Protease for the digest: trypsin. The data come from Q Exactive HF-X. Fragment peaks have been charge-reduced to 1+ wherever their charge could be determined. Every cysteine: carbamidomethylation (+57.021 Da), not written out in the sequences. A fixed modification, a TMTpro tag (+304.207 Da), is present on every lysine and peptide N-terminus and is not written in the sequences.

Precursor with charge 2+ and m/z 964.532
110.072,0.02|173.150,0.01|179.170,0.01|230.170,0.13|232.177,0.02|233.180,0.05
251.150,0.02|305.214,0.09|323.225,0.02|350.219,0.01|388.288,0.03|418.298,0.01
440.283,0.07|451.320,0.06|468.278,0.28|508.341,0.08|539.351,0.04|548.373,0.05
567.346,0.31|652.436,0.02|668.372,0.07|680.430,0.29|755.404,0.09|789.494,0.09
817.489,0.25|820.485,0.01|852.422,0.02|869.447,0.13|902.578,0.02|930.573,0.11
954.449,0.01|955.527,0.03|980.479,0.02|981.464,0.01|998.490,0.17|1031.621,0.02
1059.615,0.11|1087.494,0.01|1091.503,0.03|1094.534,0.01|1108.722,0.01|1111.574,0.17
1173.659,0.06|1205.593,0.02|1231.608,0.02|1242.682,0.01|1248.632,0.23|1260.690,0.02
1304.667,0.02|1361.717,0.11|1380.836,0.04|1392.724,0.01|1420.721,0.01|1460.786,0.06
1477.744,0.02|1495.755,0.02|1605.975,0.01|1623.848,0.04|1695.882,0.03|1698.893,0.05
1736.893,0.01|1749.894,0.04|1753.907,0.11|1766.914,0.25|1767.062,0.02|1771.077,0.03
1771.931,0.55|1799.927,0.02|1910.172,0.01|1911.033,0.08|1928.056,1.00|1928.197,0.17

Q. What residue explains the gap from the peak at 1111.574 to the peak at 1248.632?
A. The gap comes to 137.058. The residue that fits is histidine (H), residue mass 137.059.

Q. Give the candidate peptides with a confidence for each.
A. YVLHLENSCGK
Certainty: confident

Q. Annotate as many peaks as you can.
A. H immonium = 110.072, LH internal = 251.150, whole tag = 305.214, VLH internal = 350.219, a1+ = 440.283, y1+ = 451.320, b1+ = 468.278, y2+ = 508.341, a2+ = 539.351, b2+ = 567.346, a3+ = 652.436, y3+ = 668.372, b3+ = 680.430, y4+ = 755.404, a4+ = 789.494, b4+ = 817.489, y5-NH3+ = 852.422, y5+ = 869.447, a5+ = 902.578, b5+ = 930.573, precursor-H2O++ = 955.527, y6-H2O+ = 980.479, y6-NH3+ = 981.464, y6+ = 998.490, a6+ = 1031.621, b6+ = 1059.615, y7+ = 1111.574, b7+ = 1173.659, y8-NH3+ = 1231.608, b8-H2O+ = 1242.682, y8+ = 1248.632, b8+ = 1260.690, y9+ = 1361.717, a9+ = 1392.724, b9+ = 1420.721, y10+ = 1460.786, b10+ = 1477.744, precursor+ = 1928.056

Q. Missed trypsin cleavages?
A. There are none.

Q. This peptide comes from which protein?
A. Titin (TTN, A0A9F5I8Y1), residues 19057 to 19067.